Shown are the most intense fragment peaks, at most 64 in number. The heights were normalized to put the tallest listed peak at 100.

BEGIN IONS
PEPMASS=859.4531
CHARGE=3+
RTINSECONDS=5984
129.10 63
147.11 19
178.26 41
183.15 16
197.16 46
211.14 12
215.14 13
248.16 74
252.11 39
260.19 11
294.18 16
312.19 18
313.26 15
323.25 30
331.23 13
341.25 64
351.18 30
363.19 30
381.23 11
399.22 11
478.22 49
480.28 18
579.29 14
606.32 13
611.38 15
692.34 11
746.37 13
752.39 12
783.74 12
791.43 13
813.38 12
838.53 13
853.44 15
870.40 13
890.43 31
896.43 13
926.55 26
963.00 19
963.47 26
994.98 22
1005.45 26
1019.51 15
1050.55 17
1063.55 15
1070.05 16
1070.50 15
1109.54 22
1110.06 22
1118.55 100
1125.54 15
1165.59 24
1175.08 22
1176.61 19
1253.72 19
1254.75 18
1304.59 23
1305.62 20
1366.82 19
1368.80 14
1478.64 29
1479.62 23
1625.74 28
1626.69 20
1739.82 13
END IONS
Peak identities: 147.11: y1; 248.16: y2; 363.19: y3; 478.22: y4; 606.32: y5; 890.43: y7; 1005.45: y8; 1118.55: y9; 1304.59: y11; 1478.64: y12; 1625.74: y13; 813.38: y13++; 1019.51: y17++; 1175.08: y20++; 341.25: b3; 838.53: b8; 129.10: y1-H2O; 1109.54: y19-H2O++; 1110.06: y19-NH3++; 211.14: b2-NH3; 323.25: b3-H2O; 1254.75: b11-H2O; 313.26: a3; 853.44: precursor-H2O+++; 294.18: internal-LPT-H2O; 312.19: internal-LPT; 399.22: internal-PTLS; 611.38: internal-PTLSVL
Best match: KVLPTLSVLFC[+71.0371]GEIDHFKN[+0.9840]DTK, 0.90
Neutral mass: 2575.337 Da

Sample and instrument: Recorded for this sample: organism: Saccharomyces cerevisiae. Proteins were proteolysed with trypsin. The spectra were recorded with HCD fragmentation.